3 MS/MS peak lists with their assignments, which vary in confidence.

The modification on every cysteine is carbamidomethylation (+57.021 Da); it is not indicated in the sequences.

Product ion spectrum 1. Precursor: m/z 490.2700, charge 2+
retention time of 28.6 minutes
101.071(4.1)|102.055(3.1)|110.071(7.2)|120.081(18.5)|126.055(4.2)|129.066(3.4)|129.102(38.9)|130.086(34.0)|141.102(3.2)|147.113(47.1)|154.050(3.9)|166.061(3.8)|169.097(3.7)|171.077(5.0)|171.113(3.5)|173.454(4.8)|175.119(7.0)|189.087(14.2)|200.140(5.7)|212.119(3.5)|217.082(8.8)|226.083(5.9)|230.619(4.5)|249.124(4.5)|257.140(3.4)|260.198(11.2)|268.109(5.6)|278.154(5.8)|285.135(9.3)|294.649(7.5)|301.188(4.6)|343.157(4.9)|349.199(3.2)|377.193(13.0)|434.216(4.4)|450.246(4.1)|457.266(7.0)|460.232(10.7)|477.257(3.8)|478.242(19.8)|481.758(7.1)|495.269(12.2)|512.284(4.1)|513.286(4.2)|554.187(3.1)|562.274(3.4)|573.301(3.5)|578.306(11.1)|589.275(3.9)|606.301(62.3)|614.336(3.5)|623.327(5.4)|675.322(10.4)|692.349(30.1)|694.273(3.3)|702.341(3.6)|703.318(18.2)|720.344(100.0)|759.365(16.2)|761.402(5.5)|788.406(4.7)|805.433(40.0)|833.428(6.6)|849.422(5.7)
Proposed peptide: RGYTQNIK
ID confidence: weak, 50%
Competing matches: RGYTQNLK [weak, 50%]
The sequence fits with Ile and with Leu.
Interpreted peaks, taking the likeliest candidate:
101.071(4.1) [imm(Q)]|102.055(3.1) [unassigned]|110.071(7.2) [unassigned]|120.081(18.5) [unassigned]|126.055(4.2) [unassigned]|129.066(3.4) [unassigned]|129.102(38.9) [y1-H2O]|130.086(34.0) [y1-NH3]|141.102(3.2) [unassigned]|147.113(47.1) [y1]|154.050(3.9) [unassigned]|166.061(3.8) [unassigned]|169.097(3.7) [unassigned]|171.077(5.0) [unassigned]|171.113(3.5) [unassigned]|173.454(4.8) [unassigned]|175.119(7.0) [unassigned]|189.087(14.2) [unassigned]|200.140(5.7) [unassigned]|212.119(3.5) [unassigned]|217.082(8.8) [unassigned]|226.083(5.9) [unassigned]|230.619(4.5) [b4-H2O^2]|249.124(4.5) [unassigned]|257.140(3.4) [unassigned]|260.198(11.2) [y2]|268.109(5.6) [unassigned]|278.154(5.8) [unassigned]|285.135(9.3) [unassigned]|294.649(7.5) [b5-H2O^2]|301.188(4.6) [unassigned]|343.157(4.9) [unassigned]|349.199(3.2) [a3]|377.193(13.0) [b3]|434.216(4.4) [unassigned]|450.246(4.1) [a4]|457.266(7.0) [unassigned]|460.232(10.7) [b4-H2O]|477.257(3.8) [unassigned]|478.242(19.8) [b4]|481.758(7.1) [parent-NH3^2]|495.269(12.2) [unassigned]|512.284(4.1) [unassigned]|513.286(4.2) [unassigned]|554.187(3.1) [unassigned]|562.274(3.4) [unassigned]|573.301(3.5) [unassigned]|578.306(11.1) [a5]|589.275(3.9) [b5-NH3]|606.301(62.3) [b5]|614.336(3.5) [unassigned]|623.327(5.4) [unassigned]|675.322(10.4) [unassigned]|692.349(30.1) [a6]|694.273(3.3) [unassigned]|702.341(3.6) [unassigned]|703.318(18.2) [b6-NH3]|720.344(100.0) [b6]|759.365(16.2) [unassigned]|761.402(5.5) [unassigned]|788.406(4.7) [unassigned]|805.433(40.0) [a7]|833.428(6.6) [b7]|849.422(5.7) [unassigned]

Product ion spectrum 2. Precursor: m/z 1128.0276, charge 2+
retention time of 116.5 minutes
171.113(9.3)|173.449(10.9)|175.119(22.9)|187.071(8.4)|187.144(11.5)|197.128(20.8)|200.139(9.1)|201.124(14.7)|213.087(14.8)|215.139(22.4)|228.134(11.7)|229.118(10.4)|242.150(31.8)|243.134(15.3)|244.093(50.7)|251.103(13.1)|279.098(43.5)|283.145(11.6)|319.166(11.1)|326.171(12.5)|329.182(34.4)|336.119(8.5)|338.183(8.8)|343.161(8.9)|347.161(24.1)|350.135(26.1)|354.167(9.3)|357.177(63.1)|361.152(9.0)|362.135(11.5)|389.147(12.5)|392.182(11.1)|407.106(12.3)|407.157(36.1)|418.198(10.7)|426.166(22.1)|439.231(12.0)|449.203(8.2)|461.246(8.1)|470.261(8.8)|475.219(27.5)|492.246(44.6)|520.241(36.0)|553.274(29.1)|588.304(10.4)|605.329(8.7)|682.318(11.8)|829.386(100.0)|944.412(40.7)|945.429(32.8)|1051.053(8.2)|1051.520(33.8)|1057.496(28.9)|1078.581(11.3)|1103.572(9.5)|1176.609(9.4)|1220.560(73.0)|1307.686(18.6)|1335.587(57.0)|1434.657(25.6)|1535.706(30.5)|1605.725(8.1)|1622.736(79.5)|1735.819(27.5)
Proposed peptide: YDAGLISTVDYLDFENTYR
ID confidence: very strong, 99%
Intensity explained: 65%
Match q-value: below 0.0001
From protein: Outer membrane efflux protein (tolC, D5REV9)
Order not fixed by the main ion series: Y1-D2
Interpreted peaks:
171.113(9.3) [int GL]|173.449(10.9) [unassigned]|175.119(22.9) [y1]|187.071(8.4) [int DA]|187.144(11.5) [unassigned]|197.128(20.8) [unassigned]|200.139(9.1) [unassigned]|201.124(14.7) [int IS]|213.087(14.8) [unassigned]|215.139(22.4) [unassigned]|228.134(11.7) [unassigned]|229.118(10.4) [int LD]|242.150(31.8) [int AGL]|243.134(15.3) [unassigned]|244.093(50.7) [int EN]|251.103(13.1) [a2]|279.098(43.5) [b2]|283.145(11.6) [unassigned]|319.166(11.1) [unassigned]|326.171(12.5) [unassigned]|329.182(34.4) [unassigned]|336.119(8.5) [unassigned]|338.183(8.8) [y2]|343.161(8.9) [unassigned]|347.161(24.1) [unassigned]|350.135(26.1) [b3]|354.167(9.3) [unassigned]|357.177(63.1) [int DAGL]|361.152(9.0) [unassigned]|362.135(11.5) [unassigned]|389.147(12.5) [b4-H2O]|392.182(11.1) [int DYL]|407.106(12.3) [unassigned]|407.157(36.1) [b4]|418.198(10.7) [unassigned]|426.166(22.1) [unassigned]|439.231(12.0) [y3]|449.203(8.2) [unassigned]|461.246(8.1) [unassigned]|470.261(8.8) [unassigned]|475.219(27.5) [unassigned]|492.246(44.6) [a5]|520.241(36.0) [b5]|553.274(29.1) [y4]|588.304(10.4) [unassigned]|605.329(8.7) [unassigned]|682.318(11.8) [y5]|829.386(100.0) [y6]|944.412(40.7) [y7]|945.429(32.8) [unassigned]|1051.053(8.2) [unassigned]|1051.520(33.8) [unassigned]|1057.496(28.9) [y8]|1078.581(11.3) [unassigned]|1103.572(9.5) [unassigned]|1176.609(9.4) [unassigned]|1220.560(73.0) [y9]|1307.686(18.6) [unassigned]|1335.587(57.0) [y10]|1434.657(25.6) [y11]|1535.706(30.5) [y12]|1605.725(8.1) [unassigned]|1622.736(79.5) [y13]|1735.819(27.5) [y14]

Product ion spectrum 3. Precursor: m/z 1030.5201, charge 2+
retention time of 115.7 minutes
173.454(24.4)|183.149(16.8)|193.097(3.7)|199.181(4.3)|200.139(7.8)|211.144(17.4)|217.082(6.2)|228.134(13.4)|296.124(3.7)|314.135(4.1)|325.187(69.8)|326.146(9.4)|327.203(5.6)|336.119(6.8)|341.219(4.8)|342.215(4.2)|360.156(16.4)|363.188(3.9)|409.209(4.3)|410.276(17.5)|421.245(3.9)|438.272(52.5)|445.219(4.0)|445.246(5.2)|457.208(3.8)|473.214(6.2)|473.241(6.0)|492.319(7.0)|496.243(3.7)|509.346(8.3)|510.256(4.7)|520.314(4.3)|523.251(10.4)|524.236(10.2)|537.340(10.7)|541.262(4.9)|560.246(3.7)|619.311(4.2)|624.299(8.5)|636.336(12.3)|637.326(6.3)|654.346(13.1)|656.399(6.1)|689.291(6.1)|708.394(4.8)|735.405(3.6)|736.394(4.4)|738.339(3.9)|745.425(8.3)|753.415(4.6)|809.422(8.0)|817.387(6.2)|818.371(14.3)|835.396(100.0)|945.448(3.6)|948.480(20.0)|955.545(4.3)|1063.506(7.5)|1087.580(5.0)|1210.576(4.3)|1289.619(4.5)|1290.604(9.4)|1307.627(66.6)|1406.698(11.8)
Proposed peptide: SEPLNLVPFDIPNNFSEK
ID confidence: very strong, 99%
Intensity explained: 80%
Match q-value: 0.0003
From protein: Outer membrane efflux protein (tolC, D5REV9)
Order not fixed by the main ion series: S1-E2, L4-N5, S16-K18
Interpreted peaks:
173.454(24.4) [unassigned]|183.149(16.8) [int PL-CO]|193.097(3.7) [unassigned]|199.181(4.3) [unassigned]|200.139(7.8) [int LN-CO]|211.144(17.4) [int PL]|217.082(6.2) [b2]|228.134(13.4) [int LN]|296.124(3.7) [b3-H2O]|314.135(4.1) [b3]|325.187(69.8) [int PLN]|326.146(9.4) [int PNN]|327.203(5.6) [int NLV]|336.119(6.8) [unassigned]|341.219(4.8) [int LNL]|342.215(4.2) [unassigned]|360.156(16.4) [int PFD]|363.188(3.9) [y3]|409.209(4.3) [b4-H2O]|410.276(17.5) [unassigned]|421.245(3.9) [unassigned]|438.272(52.5) [int PLNL]|445.219(4.0) [unassigned]|445.246(5.2) [unassigned]|457.208(3.8) [unassigned]|473.214(6.2) [int PNNF]|473.241(6.0) [int PFDI]|492.319(7.0) [unassigned]|496.243(3.7) [unassigned]|509.346(8.3) [unassigned]|510.256(4.7) [y4]|520.314(4.3) [unassigned]|523.251(10.4) [b5-H2O]|524.236(10.2) [b5-NH3]|537.340(10.7) [int PLNLV]|541.262(4.9) [b5]|560.246(3.7) [int PNNFS]|619.311(4.2) [unassigned]|624.299(8.5) [y5]|636.336(12.3) [b6-H2O]|637.326(6.3) [b6-NH3]|654.346(13.1) [b6]|656.399(6.1) [unassigned]|689.291(6.1) [int PNNFSE]|708.394(4.8) [unassigned]|735.405(3.6) [b7-H2O]|736.394(4.4) [b7-NH3]|738.339(3.9) [y6]|745.425(8.3) [unassigned]|753.415(4.6) [b7]|809.422(8.0) [unassigned]|817.387(6.2) [y7-H2O]|818.371(14.3) [y7-NH3]|835.396(100.0) [y7]|945.448(3.6) [unassigned]|948.480(20.0) [y8]|955.545(4.3) [unassigned]|1063.506(7.5) [y9]|1087.580(5.0) [unassigned]|1210.576(4.3) [y10]|1289.619(4.5) [y11-H2O]|1290.604(9.4) [y11-NH3]|1307.627(66.6) [y11]|1406.698(11.8) [y12]

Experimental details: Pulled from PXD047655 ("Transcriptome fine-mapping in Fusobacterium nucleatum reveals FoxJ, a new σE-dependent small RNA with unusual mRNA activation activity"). The sample analysed here came from Fusobacterium nucleatum subsp. nucleatum ATCC 23726. The sample: strain: ATCC 23726; material: cells; genome: NZ_CP028109.1. Proteins were subjected to digestion with trypsin. Acquisition: HCD on Orbitrap Fusion.